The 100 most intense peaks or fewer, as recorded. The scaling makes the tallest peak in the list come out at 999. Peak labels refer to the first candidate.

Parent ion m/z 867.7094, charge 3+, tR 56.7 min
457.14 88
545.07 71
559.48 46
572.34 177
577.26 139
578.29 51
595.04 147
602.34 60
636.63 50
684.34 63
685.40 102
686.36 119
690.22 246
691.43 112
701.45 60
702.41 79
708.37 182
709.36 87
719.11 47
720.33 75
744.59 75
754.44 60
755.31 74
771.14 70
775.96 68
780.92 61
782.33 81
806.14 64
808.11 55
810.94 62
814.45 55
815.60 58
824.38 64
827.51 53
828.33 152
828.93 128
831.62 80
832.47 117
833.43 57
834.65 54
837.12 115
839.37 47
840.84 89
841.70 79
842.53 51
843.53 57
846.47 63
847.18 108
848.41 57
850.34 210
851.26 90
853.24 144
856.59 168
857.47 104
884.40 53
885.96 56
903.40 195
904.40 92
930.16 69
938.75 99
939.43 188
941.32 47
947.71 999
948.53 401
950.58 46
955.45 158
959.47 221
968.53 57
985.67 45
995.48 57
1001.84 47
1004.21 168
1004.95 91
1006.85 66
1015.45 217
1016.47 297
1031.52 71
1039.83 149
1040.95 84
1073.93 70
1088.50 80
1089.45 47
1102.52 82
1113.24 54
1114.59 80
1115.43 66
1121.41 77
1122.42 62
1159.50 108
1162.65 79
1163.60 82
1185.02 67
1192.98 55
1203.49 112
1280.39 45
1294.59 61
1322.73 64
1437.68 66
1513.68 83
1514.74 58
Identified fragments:
m/z 457.14: y3 +YM[+15.9949]K
m/z 572.34: y4 +D
m/z 685.40: y5 +L
m/z 832.47: y6 +M[+15.9949]
m/z 903.40: y7 +A
m/z 1031.52: y8 +Q
m/z 1088.50: y9 +G
m/z 1203.49: y10 +D
m/z 744.59: y13^2 +NGL
m/z 947.71: y16^2 +YNE
m/z 1004.21: y17^2 +I
m/z 1039.83: y18^2 +A
m/z 708.37: b7
m/z 1114.59: b10 +YNE
m/z 1513.68: b14
m/z 850.34: b16^2 +GQ
m/z 1015.45: b19^2 +AM[+15.9949]L
m/z 814.45: y6-H2O
m/z 577.26: b6-H2O
m/z 840.84: b16-H2O^2
m/z 578.29: b6-H2O 13C
m/z 709.36: b7 13C
m/z 833.43: y6 13C
m/z 904.40: y7 13C
m/z 1089.45: y9 13C
m/z 1115.43: b10 13C
m/z 1514.74: b14 13C
Shortlist: {"SEGSYAIYNENGLDGQAM[+15.9949]LDYM[+15.9949]K": "99%"}
Modified residues: oxidation on M18 and oxidation on M22
Precursor mass error: +0.6 ppm
Intensity explained: 37%
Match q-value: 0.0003
From protein: NAD-specific glutamate dehydrogenase (gluD, P27346)
Precursor neutral mass: 2600.106 Da
Order not shown by the fragments: S1-Y5, Y8-E10, N11-L13, Y21-K23

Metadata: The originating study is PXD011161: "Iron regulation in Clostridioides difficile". The material is from Clostridioides difficile 050-P50-2011. Conditions of this sample: material: cells (cytoplasmic proteome); genotype: wild type; treatment: high iron; dose: 15 µM iron; time: exponential growth phase; medium: Clostridium difficile minimal medium (CDMM). The protein sample was treated with trypsin for digestion. Recorded with CID fragmentation (instrument: LTQ Orbitrap Elite). Fragment masses are of low resolution, good to about 0.5 m/z.